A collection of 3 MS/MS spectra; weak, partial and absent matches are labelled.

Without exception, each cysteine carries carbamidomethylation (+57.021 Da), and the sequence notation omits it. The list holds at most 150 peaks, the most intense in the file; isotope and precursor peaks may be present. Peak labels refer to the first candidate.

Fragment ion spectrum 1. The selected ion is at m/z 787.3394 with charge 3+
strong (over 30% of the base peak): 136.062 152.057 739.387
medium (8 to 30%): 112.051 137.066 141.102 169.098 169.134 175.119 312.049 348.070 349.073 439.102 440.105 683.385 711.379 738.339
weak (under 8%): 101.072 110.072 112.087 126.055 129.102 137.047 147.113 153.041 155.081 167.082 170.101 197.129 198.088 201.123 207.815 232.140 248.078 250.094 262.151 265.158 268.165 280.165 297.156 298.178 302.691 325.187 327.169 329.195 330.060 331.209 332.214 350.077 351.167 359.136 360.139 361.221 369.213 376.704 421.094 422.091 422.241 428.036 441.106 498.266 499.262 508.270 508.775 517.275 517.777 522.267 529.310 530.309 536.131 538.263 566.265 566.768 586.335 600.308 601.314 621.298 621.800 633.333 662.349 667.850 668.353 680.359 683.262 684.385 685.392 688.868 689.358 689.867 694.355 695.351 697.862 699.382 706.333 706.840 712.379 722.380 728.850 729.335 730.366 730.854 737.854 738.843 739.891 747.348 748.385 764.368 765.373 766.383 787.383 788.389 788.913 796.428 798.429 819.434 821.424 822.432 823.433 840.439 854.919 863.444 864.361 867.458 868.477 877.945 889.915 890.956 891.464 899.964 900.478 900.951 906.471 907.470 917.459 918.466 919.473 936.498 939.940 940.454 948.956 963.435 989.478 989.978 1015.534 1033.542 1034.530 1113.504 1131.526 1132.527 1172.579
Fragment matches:
y1+ +R: 175.119
y2+ +S: 262.151
y3+ +V: 361.221
y5+ +PA: 529.310
y5++: 265.158
y6+ +G: 586.335
y7+ +P: 683.385
y11+: 1131.526
y11++: 566.265
b2+ +AP: 169.098
b3+ +V: 268.165
b4+ +T: 369.213
y8-H3PO4++: 376.704
y10-H3PO4+: 936.498
y11-H3PO4+: 1033.542
y11-H2O+: 1113.504
y11-H3PO4++: 517.275
b5-H2O+: 422.241
b9-H3PO4+: 867.458
a2+: 141.102
imm R-NH3: 112.087
b2+ isotope: 170.101
y11-H3PO4++ isotope: 517.777
y5+ isotope: 530.309
y11++ isotope: 566.768
y7+ isotope: 684.385
y7+ 2nd isotope: 685.392
y11+ isotope: 1132.527
Best hit: APVTATRTS(ph)PS(ph)PPSS(ph)PGPAVSR (60%); else APVTATRT(ph)SPS(ph)PPSS(ph)PGPAVSR (10%); else APVTAT(ph)RTSPS(ph)PPSS(ph)PGPAVSR (10%); else APVTATRTS(ph)PS(ph)PPS(ph)SPGPAVSR (5%)
Positional isomers that this scan does not fully resolve.
Source protein: Wings apart-like protein C-terminal domain-containing protein (NCU01445, Q1K4R4) | Residues: 57-78

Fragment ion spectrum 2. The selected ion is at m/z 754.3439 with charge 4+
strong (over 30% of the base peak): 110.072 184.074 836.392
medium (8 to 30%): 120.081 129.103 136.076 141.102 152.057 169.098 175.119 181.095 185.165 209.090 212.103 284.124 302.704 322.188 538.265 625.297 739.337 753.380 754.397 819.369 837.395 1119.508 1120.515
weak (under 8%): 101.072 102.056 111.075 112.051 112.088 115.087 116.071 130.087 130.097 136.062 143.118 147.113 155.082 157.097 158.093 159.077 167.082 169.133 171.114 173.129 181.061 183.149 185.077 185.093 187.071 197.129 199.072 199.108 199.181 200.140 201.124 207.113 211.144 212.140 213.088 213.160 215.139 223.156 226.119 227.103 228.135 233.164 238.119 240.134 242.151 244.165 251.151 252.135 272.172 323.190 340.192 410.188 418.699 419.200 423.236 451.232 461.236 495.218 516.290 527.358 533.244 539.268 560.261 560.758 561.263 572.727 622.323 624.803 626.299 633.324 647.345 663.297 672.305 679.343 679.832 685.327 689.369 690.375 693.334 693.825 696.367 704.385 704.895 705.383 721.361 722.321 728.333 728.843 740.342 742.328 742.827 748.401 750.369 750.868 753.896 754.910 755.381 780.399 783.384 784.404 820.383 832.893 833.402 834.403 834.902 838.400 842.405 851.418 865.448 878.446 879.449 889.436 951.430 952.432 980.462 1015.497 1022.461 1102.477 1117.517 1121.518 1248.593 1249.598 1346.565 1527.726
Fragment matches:
y1+ +R: 175.119
y2+ +F: 322.188
y3+ +E: 451.232
y3++: 226.119
y4+ +S: 538.265
y5+ +S: 625.297
y6+ +N: 739.337
y7+ +P: 836.392
y7++: 418.699
y9+ +AD: 1022.461
y10+ +P: 1119.508
y10++: 560.261
y12++ +HI: 685.327
b2+ +EP: 227.103
y1-NH3+: 158.093
y7-NH3+: 819.369
y7-NH3++: 410.188
y10-NH3+: 1102.477
b2-H2O+: 209.090
b7-H3PO4+: 783.384
a1+: 102.056
a2+: 199.108
PA-CO internal: 141.102
AD-CO internal: 159.077
PA internal: 169.098
IP-CO internal: 183.149
DP-CO internal: 185.093
AD internal: 187.071
TL-H2O internal: 197.129
IP internal: 211.144
PN internal: 212.103
DP internal: 213.088
TL internal: 215.139
HI-CO internal: 223.156
HI internal: 251.151
PAD internal: 284.124
TLAH internal: 423.236
PADPN internal: 495.218
imm Q: 101.072
imm H: 110.072
imm R-NH3: 112.088
imm F: 120.081
imm Y: 136.076
imm H isotope: 111.075
y2+ isotope: 323.190
y7++ isotope: 419.200
y4+ isotope: 539.268
y10++ isotope: 560.758
y10++ 2nd isotope: 561.263
y5+ isotope: 626.299
y6+ isotope: 740.342
y7+ isotope: 837.395
y7+ 2nd isotope: 838.400
y10+ isotope: 1120.515
y10+ 2nd isotope: 1121.518
Best hit: EPAPS(ph)YRQSFDTLAHIPADPNSSEFR picked at isotope +2 (35%); else EPAPSYRQS(ph)FDTLAHIPADPNSSEFR picked at isotope +2 (30%); else EPAPSYRQSFDT(ph)LAHIPADPNSSEFR picked at isotope +2 (20%)
Positional isomers that this scan does not fully resolve.
Source protein: Uncharacterized protein (NCU09723, Q7S2Q3) | Residues: 12-37

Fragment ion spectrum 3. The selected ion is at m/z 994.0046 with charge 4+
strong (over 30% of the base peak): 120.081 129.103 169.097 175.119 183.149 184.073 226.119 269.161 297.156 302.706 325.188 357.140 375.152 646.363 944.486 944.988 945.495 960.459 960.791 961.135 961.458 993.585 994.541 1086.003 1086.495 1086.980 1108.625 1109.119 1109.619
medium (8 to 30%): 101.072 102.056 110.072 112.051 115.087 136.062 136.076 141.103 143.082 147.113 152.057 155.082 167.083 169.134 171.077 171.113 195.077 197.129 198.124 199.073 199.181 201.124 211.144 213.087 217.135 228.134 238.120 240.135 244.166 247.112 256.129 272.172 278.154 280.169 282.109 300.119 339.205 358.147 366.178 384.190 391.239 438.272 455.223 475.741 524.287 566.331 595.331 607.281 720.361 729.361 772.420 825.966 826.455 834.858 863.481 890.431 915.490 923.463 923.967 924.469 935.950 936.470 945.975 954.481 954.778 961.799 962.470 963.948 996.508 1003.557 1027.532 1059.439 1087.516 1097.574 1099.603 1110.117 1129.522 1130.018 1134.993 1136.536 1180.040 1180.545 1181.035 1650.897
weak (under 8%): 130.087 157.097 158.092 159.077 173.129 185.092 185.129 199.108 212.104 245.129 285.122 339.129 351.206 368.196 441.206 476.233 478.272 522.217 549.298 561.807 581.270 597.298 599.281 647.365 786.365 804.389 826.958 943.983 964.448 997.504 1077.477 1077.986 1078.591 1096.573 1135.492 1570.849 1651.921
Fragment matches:
y1+ +K: 147.113
y2+ +M: 278.154
y3+ +L: 391.239
y4+ +S: 478.272
y5+ +A: 549.298
y6+ +P: 646.363
y9+ +PAT: 915.490
y17+: 1650.897
y17++: 825.966
y20++ +NLQ: 1003.557
y22++ +PI: 1108.625
y23+++ +V: 772.420
b3++ +S(ph)AK: 184.073
b9+: 1059.439
y1-H2O+: 129.103
y1-NH3+: 130.087
y22-H2O++: 1099.603
b3-H3PO4+: 269.161
b8-H3PO4+: 890.431
ASP-H2O internal: 238.120
ASP internal: 256.129
APQ internal: 297.156
PIN internal: 325.188
LQP internal: 339.205
APQA internal: 368.196
PQAS internal: 384.190
PINL internal: 438.272
PINLQ internal: 566.331
imm Q: 101.072
imm F: 120.081
y6+ isotope: 647.365
y22++ isotope: 1109.119
y22++ 2nd isotope: 1109.619
y22++ 3rd isotope: 1110.117
Best hit: S(ph)AKPS(ph)PFLAPQASGSAVPINLQPGRPGIASPATPASLMK picked at isotope +1 (85%)
Chemical formula: C170H281N47O56P2S | Monoisotopic mass: 3970.9781 Da | Bond coverage: 13 of 38 | Source protein: Phosphorus acquisition-controlling protein (nuc-1, P20824) | Residues: 421-459 | Order taken from the database: S1-K3, P4-A9, P10-A16, P18-I19, N20-Q22, P23-S30, P31-T33

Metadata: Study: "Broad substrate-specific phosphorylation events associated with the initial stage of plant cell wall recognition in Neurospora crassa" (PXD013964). The biological source of the sample is Neurospora crassa. Proteins were proteolysed with trypsin. Instrument | Q Exactive.